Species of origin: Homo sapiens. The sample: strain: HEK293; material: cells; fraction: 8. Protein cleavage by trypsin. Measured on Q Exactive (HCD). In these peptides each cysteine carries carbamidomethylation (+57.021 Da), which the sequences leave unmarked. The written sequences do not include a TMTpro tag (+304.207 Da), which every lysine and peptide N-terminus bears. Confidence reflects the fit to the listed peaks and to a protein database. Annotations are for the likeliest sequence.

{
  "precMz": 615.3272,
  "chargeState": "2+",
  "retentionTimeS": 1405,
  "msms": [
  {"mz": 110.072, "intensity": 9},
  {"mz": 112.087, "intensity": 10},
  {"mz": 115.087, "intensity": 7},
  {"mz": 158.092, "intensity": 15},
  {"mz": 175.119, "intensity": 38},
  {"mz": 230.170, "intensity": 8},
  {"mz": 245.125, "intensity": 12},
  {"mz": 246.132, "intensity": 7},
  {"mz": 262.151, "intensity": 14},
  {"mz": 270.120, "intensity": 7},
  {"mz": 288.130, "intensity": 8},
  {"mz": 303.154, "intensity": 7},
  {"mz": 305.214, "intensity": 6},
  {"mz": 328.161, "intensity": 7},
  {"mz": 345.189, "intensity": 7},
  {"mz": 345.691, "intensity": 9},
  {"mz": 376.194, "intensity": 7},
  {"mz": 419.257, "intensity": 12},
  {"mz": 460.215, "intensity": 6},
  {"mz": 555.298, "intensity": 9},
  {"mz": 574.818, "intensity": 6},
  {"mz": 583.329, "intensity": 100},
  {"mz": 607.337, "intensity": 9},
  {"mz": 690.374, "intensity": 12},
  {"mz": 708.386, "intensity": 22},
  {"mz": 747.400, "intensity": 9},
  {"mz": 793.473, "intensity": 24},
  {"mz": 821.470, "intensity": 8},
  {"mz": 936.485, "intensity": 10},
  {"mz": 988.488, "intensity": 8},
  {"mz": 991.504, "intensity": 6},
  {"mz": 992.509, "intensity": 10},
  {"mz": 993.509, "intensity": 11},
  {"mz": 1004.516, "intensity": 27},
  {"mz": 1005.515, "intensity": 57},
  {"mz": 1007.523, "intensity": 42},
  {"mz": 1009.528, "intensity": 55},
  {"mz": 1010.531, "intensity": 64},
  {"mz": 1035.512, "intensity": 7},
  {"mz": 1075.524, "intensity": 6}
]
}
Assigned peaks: y1 +R 175.119 | y2 +S 262.151 | b1 +N 419.257 | b3 +ST 607.337 | b4 +T 708.386 | b5 +I 821.470 | y1-NH3 158.092 | y2-NH3 245.125 | y3-CH4SO 345.189 | y5-H2O^2 303.154 | y7-CH4SO 747.400 | b4-H2O 690.374 | a5 793.473 | parent-CH4SO^2 583.329 | R-NH3 immonium 112.087 | cleaved tag 305.214
Best hit: NSTTIM(ox)SR
Confidence in the match: confident
Molecular formula: C43[13C]7H89N13[15N]2O18S
Mass error: -0.6 ppm
Share of listed intensity explained: 44%
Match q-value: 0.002
Protein match: PABIR family member 2 (PABIR2, Q7Z309)
Taxon: Homo sapiens
Precursor neutral mass: 1228.640 Da
Stretches of unproven order: S2-T3